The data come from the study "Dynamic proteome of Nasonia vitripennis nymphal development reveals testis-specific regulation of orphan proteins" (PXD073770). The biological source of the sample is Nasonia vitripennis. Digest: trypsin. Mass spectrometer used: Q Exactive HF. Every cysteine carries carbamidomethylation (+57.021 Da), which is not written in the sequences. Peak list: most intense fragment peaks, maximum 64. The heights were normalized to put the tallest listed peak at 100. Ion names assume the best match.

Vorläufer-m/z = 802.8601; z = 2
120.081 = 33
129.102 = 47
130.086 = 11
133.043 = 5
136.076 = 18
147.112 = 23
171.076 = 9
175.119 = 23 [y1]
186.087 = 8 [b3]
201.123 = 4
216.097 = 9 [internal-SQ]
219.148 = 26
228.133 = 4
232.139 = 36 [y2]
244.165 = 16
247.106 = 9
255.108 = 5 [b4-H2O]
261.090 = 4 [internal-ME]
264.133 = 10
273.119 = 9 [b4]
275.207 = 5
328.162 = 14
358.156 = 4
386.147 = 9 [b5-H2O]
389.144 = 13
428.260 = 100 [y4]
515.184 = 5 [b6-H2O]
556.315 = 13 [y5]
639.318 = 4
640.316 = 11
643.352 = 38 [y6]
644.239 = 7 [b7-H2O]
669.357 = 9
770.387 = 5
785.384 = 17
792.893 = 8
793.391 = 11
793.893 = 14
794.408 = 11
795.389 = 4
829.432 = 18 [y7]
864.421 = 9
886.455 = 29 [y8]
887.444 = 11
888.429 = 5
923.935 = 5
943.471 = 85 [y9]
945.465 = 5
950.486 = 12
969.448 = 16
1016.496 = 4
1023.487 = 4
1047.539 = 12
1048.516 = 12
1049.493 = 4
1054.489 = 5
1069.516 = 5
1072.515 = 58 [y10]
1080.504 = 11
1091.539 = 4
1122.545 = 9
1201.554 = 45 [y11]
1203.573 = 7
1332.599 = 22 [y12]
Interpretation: GAGSMEEGGWSQPVGR (prob. 99%)
Modified residues: none | Molecular formula: C66H101N21O24S | Theoretical neutral mass: 1603.7049 Da | Precursor error: +0.5 ppm | Intensity explained: 52% | Organism: Nasonia vitripennis | Neutral mass: 1603.706 Da | Residues whose order the peaks leave open: G1-G3, P13-V14